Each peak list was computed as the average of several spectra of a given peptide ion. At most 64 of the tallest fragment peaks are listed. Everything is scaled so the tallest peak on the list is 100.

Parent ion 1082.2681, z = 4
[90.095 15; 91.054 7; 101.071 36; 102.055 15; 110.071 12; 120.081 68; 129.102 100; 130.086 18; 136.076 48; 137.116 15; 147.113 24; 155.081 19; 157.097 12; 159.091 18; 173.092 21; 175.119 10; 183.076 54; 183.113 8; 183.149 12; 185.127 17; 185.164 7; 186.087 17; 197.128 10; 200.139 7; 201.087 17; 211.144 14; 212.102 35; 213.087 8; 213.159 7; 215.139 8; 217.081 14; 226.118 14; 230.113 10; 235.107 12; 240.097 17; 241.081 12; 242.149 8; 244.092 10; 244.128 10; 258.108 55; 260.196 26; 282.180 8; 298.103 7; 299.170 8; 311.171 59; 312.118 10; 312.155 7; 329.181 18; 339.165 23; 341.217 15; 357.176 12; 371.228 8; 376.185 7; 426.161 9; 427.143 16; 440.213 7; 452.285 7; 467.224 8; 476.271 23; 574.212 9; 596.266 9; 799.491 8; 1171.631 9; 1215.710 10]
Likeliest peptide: EAGVQEADFLANVDKLSEDAFDDQC[+57.0215]TGANPRYPLISELK 60%
Peak annotations: Q immonium = 101.071, a1 = 102.055, F immonium = 120.081, y1-H2O = 129.102, y1-NH3 = 130.086, Y immonium = 136.076, y1 = 147.113, internal-GV = 157.097, a2 = 173.092, b2-H2O = 183.076, internal-PL-CO = 183.149, internal-LA = 185.127, internal-AN = 186.087, b2 = 201.087, internal-PL = 211.144, internal-NP = 212.102, internal-SE = 217.081, a3 = 230.113, b3-H2O = 240.097, internal-DQ = 244.092, internal-DK = 244.128, b3 = 258.108, y2 = 260.196, internal-LAN = 299.170, a4 = 329.181, b4-H2O = 339.165, b4 = 357.176, y3-H2O = 371.228, internal-DFL = 376.185, b5-H2O = 467.224, y4 = 476.271, b6-H2O = 596.266, y7 = 799.491, y10 = 1215.710

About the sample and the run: The material is from Escherichia coli. Precursors were fragmented using HCD.